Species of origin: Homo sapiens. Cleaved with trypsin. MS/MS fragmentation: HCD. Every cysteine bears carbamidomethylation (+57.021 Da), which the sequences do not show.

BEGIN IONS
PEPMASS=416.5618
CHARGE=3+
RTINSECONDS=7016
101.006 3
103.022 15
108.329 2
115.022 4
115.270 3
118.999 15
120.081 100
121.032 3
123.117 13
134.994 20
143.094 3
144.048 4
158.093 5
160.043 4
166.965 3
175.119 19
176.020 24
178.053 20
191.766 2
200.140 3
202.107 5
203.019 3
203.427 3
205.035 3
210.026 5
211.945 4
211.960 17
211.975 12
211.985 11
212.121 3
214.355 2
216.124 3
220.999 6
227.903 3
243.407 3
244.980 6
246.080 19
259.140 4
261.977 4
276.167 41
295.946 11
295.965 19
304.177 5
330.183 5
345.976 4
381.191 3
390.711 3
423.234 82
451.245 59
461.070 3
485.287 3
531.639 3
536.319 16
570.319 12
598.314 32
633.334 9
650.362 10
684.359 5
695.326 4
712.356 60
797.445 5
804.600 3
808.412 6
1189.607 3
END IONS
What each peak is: 175.119 = y1, 276.167 = y2, 423.234 = y3, 212.121 = y3++, 536.319 = y4, 650.362 = y5, 304.177 = b2, 451.245 = b3, 598.314 = b4, 712.356 = b5, 158.093 = y1-NH3, 259.140 = y2-NH3, 633.334 = y5-NH3, 695.326 = b5-NH3, 808.412 = b6-NH3, 570.319 = a4, 684.359 = a5, 120.081 = Imm-F
Matches:
  RFFFNIFTR, probability 99%
Modifications: none
Elemental formula: C62H86N16O12
Theoretical neutral mass: 1246.6611 Da
Precursor mass error: +2.0 ppm
Explained intensity: 60%
Protein match: Tissue factor pathway inhibitor (TFPI, P10646)
Residues: 69-77
Precursor neutral mass: 1246.664 Da